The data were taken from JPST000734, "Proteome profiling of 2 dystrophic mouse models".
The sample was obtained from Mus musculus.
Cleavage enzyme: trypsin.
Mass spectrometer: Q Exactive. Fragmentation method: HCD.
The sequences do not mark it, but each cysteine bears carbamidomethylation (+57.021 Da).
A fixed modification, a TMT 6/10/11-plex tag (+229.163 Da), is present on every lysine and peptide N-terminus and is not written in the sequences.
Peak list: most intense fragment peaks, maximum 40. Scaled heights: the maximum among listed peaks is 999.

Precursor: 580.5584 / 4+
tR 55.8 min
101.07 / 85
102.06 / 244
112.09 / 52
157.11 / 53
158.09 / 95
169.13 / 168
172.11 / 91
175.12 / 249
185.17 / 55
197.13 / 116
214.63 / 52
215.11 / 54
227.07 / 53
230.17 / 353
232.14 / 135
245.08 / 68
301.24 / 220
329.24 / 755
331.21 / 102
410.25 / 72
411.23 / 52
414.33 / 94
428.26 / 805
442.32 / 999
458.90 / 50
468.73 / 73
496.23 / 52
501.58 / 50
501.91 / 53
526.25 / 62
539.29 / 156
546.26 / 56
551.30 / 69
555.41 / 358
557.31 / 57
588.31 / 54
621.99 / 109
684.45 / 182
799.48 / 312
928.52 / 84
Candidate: VIIEDEQLVLGASQEPVGR plus a calcium ion in place of two protons (+37.947 Da), site not determined
Probability correct: 90%
From protein: Twinfilin-2 (Twf2, Q9Z0P5)
Position in protein: 30-48
Precursor neutral mass: 2318.204 Da
Annotation:
  101.07 imm(Q)
  102.06 imm(E)
  112.09 imm(R-NH3)
  157.11 y_1-H2O
  158.09 y_1-NH3
  169.13 int. PV-CO
  175.12 y_1
  197.13 int. PV
  214.63 y_4++
  215.11 y_2-NH3
  227.07 int. ED-H2O
  230.17 intact tag
  232.14 y_2
  245.08 int. ED
  301.24 a_1
  329.24 b_1
  331.21 y_3
  410.25 y_4-H2O
  411.23 y_4-NH3
  414.33 a_2
  428.26 y_4
  442.32 b_2
  526.25 y_10++
  555.41 b_3
  684.45 b_4
  799.48 b_5
  928.52 b_6